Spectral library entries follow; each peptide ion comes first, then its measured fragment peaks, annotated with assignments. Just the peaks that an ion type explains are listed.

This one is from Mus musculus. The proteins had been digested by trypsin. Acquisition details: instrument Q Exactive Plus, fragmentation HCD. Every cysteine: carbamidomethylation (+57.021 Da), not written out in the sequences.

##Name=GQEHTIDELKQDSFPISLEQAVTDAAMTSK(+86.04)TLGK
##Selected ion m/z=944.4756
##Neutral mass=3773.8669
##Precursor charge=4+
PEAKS
110.071	47% (immonium H)
120.081	35% (immonium F)
129.102	41% (y1-H2O)
204.135	38% (y2)
418.266	38% (y4)
632.397	29% (y5)
719.429	59% (y6)
805.877	26% (b14-H2O++)
806.381	33% (b14-H2O++ M+1)
814.876	100% (b14++)
820.479	50% (y7)
854.405	25% (b15-H2O++)
863.418	34% (b15++)
910.391	25% (b8)
919.952	32% (b16++)
920.460	58% (b16++ M+1)
951.515	47% (y8)
954.465	63% (b17-H2O++)
963.463	37% (b17++)
963.970	55% (b17++ M+1)
1020.013	36% (b18++)
1022.556	74% (y9)
1084.529	68% (b19++)
1093.579	35% (y10)
1184.076	25% (b21++)
1208.618	35% (y11)
1309.680	44% (y12)
1310.672	45% (y12 M+1)
Estimated confidence: 90%

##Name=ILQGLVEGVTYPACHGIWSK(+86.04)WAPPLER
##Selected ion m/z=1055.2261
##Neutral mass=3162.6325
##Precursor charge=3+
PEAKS
101.071	21% (immonium Q)
110.071	12% (immonium H)
136.077	14% (immonium Y)
175.119	20% (y1)
186.087	15% (QG internal)
199.181	30% (a2)
201.124	7% (VT internal)
227.176	18% (b2)
229.119	10% (VE internal)
240.134	8% (GVT-H2O internal)
242.151	15% (LQ internal)
258.145	6% (GVT internal)
270.181	11% (GLV internal)
286.140	10% (VEG internal)
299.172	49% (LQG internal)
329.127	8% (PAC internal)
384.263	8% (a4)
395.232	6% (b4-NH3)
398.238	6% (QGLV internal)
412.257	30% (b4)
466.188	6% (PACH internal)
497.348	8% (a5)
514.299	13% (y4)
523.211	13% (PACHG internal)
525.341	7% (b5)
594.327	14% (y5-NH3)
611.353	100% (y5)
636.294	14% (PACHGI internal)
682.391	39% (y6)
868.471	31% (y7)
996.002	33% (y16++)
996.509	45% (y16++ M+1)
1077.546	7% (y17++)
1082.598	11% (y8)
1169.637	25% (y9)
1177.582	8% (y19++)
1206.099	8% (y20++)
1355.707	30% (y10)
1525.807	22% (y12)
1662.866	7% (y13)
Estimated confidence: 90%

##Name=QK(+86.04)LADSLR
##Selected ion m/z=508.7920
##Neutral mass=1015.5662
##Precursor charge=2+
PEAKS
112.087	1% (immonium R-NH3)
157.134	1% (LA-CO internal)
158.093	5% (y1-NH3)
173.129	2% (SL-CO internal)
175.120	24% (y1)
185.129	2% (LA internal)
201.124	2% (SL internal)
271.178	4% (y2-NH3)
274.103	2% (ADS internal)
288.204	4% (y2)
300.157	2% (LAD internal)
315.204	3% (a2)
325.188	11% (b2-H2O)
326.172	34% (b2-NH3)
343.198	7% (b2)
358.211	3% (y3-NH3)
375.236	43% (y3)
387.190	2% (LADS internal)
438.274	3% (b3-H2O)
439.257	7% (b3-NH3)
456.284	2% (b3)
473.232	2% (y4-NH3)
490.264	22% (y4)
499.787	60% (precursor-H2O++)
543.290	2% (y5-H2O)
544.275	2% (y5-NH3)
561.301	65% (y5)
624.338	11% (b5-H2O)
656.379	2% (y6-H2O)
657.364	3% (y6-NH3)
674.386	100% (y6)
711.371	6% (b6-H2O)
888.519	10% (y7)
Estimated confidence: 90%

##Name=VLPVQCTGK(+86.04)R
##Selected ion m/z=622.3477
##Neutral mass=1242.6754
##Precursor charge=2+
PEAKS
101.071	5% (immonium Q)
169.134	61% (PV-CO internal)
175.119	13% (y1)
185.165	35% (a2)
197.129	26% (PV internal)
213.161	14% (b2)
228.135	2% (VQ internal)
325.188	14% (PVQ internal)
409.205	18% (y6-H2O++)
418.212	4% (y6++)
446.275	8% (y3)
507.761	4% (y8-NH3++)
516.270	39% (y8++)
547.321	14% (y4)
572.808	2% (y9++)
707.353	42% (y5)
817.401	6% (y6-H2O)
818.387	14% (y6-NH3)
835.413	100% (y6)
917.458	3% (y7-NH3)
934.482	43% (y7)
1014.500	3% (y8-NH3)
1031.533	80% (y8)
Estimated confidence: 90%

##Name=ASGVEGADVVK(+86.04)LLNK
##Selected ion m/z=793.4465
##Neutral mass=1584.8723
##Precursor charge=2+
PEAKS
102.055	7% (immonium E)
129.103	85% (y1-H2O)
131.082	9% (a2)
141.066	16% (b2-H2O)
147.114	13% (y1)
157.097	18% (GV internal)
159.077	15% (b2)
198.088	100% (b3-H2O)
200.140	19% (LN-CO internal)
201.124	9% (VE-CO internal)
216.099	30% (b3)
228.136	11% (LN internal)
229.118	12% (VE internal)
244.096	8% (GAD internal)
244.130	21% (y2-NH3)
261.156	54% (y2)
286.141	9% (GVE internal)
287.172	71% (a4)
314.210	19% (VK(+86.04) internal)
315.167	22% (b4)
328.226	10% (K(+86.04)L internal)
343.161	13% (GVEG internal)
373.137	9% (EGAD internal)
374.241	36% (y3)
413.279	9% (VVK(+86.04) internal)
416.218	7% (a5)
426.200	13% (b5-H2O)
427.294	15% (VK(+86.04)L internal)
441.311	13% (K(+86.04)LL internal)
444.211	9% (b5)
487.326	37% (y4)
528.305	15% (DVVK(+86.04) internal)
701.459	50% (y5)
800.527	33% (y6)
1014.630	23% (y8)
1085.662	10% (y9)
1142.682	40% (y10)
1254.710	7% (y11-NH3)
1271.731	34% (y11)
Estimated confidence: 90%